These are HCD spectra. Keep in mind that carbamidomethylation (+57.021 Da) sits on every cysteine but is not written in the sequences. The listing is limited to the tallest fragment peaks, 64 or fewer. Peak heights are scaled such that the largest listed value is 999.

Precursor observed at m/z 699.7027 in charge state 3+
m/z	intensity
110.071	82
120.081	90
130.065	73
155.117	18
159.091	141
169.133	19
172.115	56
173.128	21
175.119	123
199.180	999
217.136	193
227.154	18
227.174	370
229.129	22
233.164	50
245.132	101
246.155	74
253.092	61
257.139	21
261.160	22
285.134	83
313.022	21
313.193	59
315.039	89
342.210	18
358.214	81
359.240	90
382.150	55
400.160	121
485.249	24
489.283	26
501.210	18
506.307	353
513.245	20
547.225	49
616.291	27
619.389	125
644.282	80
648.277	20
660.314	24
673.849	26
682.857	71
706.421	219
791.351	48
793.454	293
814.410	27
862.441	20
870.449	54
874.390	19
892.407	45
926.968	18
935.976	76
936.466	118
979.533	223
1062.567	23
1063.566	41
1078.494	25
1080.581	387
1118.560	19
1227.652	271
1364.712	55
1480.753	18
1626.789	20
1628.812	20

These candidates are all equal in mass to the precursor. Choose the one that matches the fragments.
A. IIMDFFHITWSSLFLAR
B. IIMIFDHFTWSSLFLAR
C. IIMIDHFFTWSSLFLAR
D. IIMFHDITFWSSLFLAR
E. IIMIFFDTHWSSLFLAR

B

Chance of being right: 99%
Ions assigned:
199.180  a2
1080.581  y9
227.174  b2
506.307  y4
793.454  y7
1227.652  y10
979.533  y8
706.421  y6
217.136  internal IM-CO
159.091  imm(W)
619.389  y5
175.119  y1
400.160  internal FDH
245.132  internal IM
359.240  y3
120.081  imm(F)
285.134  internal HF
110.071  imm(H)
358.214  b3
935.976  y15(2+)
246.155  y2
682.857  y11(2+)
253.092  internal DH
1364.712  y11
870.449  b7
233.164  internal IF-CO
547.225  internal FDHF
1063.566  y9-NH3
673.849  y11-H2O(2+)
489.283  y4-NH3
1062.567  y9-H2O
261.160  internal IF
229.129  y2-NH3
257.139  internal HF-CO
1626.789  y13
513.245  internal IFDH
1118.560  b9
926.968  y15-H2O(2+)
501.210  internal DHFT
342.210  y3-NH3